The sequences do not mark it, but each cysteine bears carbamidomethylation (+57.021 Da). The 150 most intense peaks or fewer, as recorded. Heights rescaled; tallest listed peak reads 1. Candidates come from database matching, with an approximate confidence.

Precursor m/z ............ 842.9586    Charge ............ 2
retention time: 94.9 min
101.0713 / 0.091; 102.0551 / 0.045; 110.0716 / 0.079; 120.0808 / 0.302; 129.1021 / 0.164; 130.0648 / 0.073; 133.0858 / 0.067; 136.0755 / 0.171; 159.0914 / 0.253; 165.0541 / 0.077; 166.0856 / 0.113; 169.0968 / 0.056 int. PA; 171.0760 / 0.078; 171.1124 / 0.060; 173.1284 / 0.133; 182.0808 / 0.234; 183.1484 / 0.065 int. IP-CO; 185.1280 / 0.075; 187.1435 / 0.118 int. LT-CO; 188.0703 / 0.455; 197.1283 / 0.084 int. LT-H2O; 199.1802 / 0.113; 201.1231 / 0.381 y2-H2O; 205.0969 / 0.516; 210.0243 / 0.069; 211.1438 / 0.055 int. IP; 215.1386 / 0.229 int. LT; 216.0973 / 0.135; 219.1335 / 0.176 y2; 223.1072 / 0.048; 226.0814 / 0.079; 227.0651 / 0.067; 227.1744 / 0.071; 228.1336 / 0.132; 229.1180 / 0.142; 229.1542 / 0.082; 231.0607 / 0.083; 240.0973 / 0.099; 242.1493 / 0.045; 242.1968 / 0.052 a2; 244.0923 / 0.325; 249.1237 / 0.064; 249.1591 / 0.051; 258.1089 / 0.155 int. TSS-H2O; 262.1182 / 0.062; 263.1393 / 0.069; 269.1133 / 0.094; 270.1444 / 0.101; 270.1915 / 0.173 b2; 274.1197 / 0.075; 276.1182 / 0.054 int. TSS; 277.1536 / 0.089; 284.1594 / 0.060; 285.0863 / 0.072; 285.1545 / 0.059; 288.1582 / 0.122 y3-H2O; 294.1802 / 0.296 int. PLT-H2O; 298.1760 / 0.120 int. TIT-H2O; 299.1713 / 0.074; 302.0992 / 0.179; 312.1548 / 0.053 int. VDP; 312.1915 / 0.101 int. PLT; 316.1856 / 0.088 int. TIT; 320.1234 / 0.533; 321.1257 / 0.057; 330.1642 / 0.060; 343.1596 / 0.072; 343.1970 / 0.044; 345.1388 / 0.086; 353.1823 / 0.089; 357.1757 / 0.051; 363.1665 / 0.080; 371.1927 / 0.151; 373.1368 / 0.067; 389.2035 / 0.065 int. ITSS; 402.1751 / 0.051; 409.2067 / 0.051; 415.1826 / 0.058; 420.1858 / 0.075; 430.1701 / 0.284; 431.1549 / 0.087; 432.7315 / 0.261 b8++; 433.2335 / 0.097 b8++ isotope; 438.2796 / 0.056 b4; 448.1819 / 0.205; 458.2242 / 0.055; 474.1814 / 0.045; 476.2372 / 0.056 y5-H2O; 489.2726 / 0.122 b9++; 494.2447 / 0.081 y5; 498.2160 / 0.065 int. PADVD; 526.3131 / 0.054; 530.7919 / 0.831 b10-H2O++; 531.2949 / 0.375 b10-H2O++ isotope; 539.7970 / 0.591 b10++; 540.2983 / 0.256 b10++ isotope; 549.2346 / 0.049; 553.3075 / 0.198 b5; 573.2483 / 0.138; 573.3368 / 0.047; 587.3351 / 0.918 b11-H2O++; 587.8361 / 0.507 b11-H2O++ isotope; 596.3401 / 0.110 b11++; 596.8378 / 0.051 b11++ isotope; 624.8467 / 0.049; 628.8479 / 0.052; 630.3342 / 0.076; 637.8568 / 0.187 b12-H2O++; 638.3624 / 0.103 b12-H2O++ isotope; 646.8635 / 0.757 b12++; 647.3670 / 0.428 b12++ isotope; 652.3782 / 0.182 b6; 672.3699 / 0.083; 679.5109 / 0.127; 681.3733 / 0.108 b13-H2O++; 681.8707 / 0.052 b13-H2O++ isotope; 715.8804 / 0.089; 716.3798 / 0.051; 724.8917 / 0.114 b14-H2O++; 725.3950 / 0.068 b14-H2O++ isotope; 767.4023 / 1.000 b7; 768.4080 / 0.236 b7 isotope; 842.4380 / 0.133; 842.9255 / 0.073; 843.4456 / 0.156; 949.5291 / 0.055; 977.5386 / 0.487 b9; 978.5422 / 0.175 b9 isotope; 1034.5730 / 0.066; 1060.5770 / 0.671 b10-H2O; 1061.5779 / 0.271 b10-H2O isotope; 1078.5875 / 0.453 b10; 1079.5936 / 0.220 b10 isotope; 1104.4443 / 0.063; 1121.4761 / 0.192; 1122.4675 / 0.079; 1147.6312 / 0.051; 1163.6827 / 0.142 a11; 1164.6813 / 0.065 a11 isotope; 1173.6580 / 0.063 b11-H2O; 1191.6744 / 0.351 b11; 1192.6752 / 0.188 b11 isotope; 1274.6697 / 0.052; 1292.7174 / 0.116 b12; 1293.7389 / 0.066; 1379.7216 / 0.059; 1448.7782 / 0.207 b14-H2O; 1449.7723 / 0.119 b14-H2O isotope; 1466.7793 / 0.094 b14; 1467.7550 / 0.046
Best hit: RIPADVDPLTITSSLS
Confidence in the match: very high, 99%
Molecular formula: C73H125N19O26; Calculated monoisotopic mass: 1683.9043 Da; Explained intensity: 59%; Backbone bonds with an ion: 11 of 15; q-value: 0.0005; Taxon: Homo sapiens; Peptide ends: one end was not made by the enzyme; Residues the ladder does not order: R1-I2, P3-A4, L15-S16

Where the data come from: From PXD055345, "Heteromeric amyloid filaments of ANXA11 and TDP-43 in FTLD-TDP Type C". Sample from Homo sapiens. Cleavage enzyme: chymotrypsin. The instrument in this experiment was Q Exactive Plus; ions were fragmented by HCD.